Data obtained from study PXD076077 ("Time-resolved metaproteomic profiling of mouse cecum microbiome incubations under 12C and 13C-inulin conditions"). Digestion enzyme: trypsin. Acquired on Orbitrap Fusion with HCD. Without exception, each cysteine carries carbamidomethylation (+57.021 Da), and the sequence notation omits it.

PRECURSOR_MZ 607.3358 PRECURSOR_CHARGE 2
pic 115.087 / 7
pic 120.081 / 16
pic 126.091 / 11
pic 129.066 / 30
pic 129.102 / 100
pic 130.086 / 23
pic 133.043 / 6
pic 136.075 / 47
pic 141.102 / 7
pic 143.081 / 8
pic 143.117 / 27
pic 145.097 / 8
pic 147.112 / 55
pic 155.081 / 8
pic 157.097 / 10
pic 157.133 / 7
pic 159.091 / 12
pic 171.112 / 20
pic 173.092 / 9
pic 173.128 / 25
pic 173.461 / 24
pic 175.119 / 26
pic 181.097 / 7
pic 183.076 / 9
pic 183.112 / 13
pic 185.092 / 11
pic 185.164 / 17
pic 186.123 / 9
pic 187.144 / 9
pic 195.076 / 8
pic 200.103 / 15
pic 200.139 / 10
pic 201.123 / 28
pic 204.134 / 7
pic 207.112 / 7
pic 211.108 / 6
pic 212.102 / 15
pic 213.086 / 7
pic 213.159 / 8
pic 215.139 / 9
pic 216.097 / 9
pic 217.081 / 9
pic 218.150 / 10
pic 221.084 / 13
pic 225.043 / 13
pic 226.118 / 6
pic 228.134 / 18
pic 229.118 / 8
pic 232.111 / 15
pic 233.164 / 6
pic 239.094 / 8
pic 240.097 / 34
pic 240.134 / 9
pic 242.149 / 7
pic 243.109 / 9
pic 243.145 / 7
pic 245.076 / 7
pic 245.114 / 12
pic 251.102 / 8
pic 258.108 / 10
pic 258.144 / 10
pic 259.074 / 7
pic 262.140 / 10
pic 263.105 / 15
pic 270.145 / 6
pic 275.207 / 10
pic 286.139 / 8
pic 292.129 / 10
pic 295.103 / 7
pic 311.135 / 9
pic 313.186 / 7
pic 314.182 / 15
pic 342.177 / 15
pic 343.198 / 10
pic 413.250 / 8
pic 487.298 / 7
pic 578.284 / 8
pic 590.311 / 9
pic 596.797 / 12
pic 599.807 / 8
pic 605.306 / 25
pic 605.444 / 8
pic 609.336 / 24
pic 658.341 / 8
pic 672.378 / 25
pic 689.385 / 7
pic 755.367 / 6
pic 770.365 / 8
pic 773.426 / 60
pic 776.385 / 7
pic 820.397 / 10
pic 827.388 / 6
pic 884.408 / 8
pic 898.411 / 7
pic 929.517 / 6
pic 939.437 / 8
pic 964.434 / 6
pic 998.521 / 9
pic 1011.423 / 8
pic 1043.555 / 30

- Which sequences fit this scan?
  VAGGGVTGQAGAIR [99%]

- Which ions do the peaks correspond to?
  y8 773.426, y12 1043.555, a2 143.117, y1 175.119, y7 672.378, b2 171.112, b3 228.134, a5 314.182, b5 342.177, a3 200.139, y5 487.298, y10 929.517